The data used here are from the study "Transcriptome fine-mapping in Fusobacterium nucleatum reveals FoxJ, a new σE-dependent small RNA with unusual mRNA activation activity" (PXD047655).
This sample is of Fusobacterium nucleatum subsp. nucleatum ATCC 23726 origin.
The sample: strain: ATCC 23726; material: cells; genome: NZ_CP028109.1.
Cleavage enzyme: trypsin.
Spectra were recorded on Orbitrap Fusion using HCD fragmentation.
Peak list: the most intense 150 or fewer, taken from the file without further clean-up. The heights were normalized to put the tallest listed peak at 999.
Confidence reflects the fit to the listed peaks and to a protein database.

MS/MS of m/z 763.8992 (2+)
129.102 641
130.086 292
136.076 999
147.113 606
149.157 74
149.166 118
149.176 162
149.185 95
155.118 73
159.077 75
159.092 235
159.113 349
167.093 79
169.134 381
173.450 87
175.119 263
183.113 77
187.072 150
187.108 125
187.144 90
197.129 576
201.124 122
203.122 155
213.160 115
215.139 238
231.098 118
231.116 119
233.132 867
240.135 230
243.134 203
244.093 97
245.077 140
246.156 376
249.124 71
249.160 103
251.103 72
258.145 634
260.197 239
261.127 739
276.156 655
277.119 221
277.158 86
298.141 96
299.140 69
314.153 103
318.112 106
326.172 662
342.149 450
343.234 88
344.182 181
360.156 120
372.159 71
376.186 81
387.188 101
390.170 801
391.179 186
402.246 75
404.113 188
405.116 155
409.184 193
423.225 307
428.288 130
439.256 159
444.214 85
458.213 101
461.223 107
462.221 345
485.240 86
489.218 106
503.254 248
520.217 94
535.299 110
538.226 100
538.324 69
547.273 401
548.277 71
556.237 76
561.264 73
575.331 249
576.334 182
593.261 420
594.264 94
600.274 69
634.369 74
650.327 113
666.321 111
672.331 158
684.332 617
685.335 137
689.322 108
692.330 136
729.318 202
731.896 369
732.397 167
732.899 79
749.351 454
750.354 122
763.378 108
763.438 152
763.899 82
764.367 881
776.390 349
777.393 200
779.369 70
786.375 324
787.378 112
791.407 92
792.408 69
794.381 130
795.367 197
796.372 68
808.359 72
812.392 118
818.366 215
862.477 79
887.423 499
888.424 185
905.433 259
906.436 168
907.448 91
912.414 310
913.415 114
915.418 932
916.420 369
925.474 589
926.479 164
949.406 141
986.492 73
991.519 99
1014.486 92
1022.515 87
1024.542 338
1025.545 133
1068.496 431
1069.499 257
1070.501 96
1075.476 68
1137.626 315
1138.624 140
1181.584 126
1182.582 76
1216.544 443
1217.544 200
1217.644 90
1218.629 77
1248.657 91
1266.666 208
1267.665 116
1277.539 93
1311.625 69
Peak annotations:
y1-H2O 129.102
y1-NH3 130.086
y1 147.113
b2-CH4SO 197.129
a2 233.132
y2-H2O 258.145
b2 261.127
y2 276.156
y2 iso1 277.158
b3-CH4SO 326.172
b3-H2O 372.159
b3 390.170
y3 391.179
int HGVD 409.184
b4-CH4SO 439.256
b4-H2O 485.240
b4 503.254
b5-CH4SO 538.324
y5 547.273
y5 iso1 548.277
y6-H2O 666.321
y6 684.332
y6 iso1 685.335
p-CH4SO++ 731.896
p-CH4SO++ iso1 732.397
p-CH4SO++ iso2 732.899
p++ 763.899
y7-H2O 794.381
y7-NH3 795.367
y7-NH3 iso1 796.372
y7 812.392
y8 925.474
y8 iso1 926.479
y9 1024.542
y9 iso1 1025.545
y10 1137.626
y10 iso1 1138.624
y11-H2O 1248.657
y11 1266.666
y11 iso1 1267.665
Assignment: M[+15.9949]LELVLQHGVDEK (confidence 99%)
Formula: C66H111N17O22S | Mass error: +1.8 ppm | Explained intensity: 38% | Organism: Fusobacterium nucleatum | Measured neutral mass: 1525.784 Da | Residues the ladder does not order: M1-L2, G9-V10
Likely also present: SVAREENEVSDYYGVMGEEK, charge 3, m/z 764.34; its peaks: b2 187.108, y4 462.221, y5 593.261, b6 672.331, y6 692.330, y7 749.351, b7 786.375, y8 912.414, b8 915.418, b9 1014.486, y9 1075.476, b11 1216.544, y11 1277.539